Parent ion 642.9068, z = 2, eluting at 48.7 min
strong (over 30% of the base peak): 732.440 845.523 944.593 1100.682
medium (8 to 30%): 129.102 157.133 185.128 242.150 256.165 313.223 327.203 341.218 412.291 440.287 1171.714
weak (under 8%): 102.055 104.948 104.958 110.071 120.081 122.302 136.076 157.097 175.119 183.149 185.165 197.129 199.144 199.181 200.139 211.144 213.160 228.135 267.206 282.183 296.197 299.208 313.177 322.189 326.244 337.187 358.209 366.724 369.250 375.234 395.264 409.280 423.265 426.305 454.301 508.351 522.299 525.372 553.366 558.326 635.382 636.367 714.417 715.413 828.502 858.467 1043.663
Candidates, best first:
1. LAGVVLPLFSLR (99%)
Modifications: none
Calculated monoisotopic mass: 1283.7965 Da
Matched intensity: 92%
Bond coverage: 10 of 11
Observed mass: 1283.799 Da
Fragment annotation: 120.081 imm F, 129.102 int(GV-CO), 157.097 int(GV), 157.133 a2, 175.119 y1, 183.149 int(LP-CO), 185.128 b2, 185.165 int(VL-CO), 199.144 int(VV), 211.144 int(LP), 213.160 int(VL), 228.135 int(AGV), 242.150 b3, 256.165 int(GVV), 313.223 a4, 327.203 int(AGVV), 341.218 b4, 358.209 y3-NH3, 366.724 y6 2+, 369.250 int(GVVL), 375.234 y3, 409.280 int(VVLP), 412.291 a5, 423.265 y7 2+, 440.287 b5, 522.299 y4, 525.372 a6, 553.366 b6, 558.326 int(PLFSL), 635.382 y5, 715.413 y6-NH3, 732.440 y6, 828.502 y7-NH3, 845.523 y7, 944.593 y8, 1043.663 y9, 1100.682 y10, 1171.714 y11

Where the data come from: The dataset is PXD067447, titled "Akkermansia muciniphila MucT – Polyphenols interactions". Sample from Akkermansia muciniphila ATCC BAA-835. Proteolysis: trypsin. Instrument and fragmentation method: Orbitrap Exploris 480, HCD.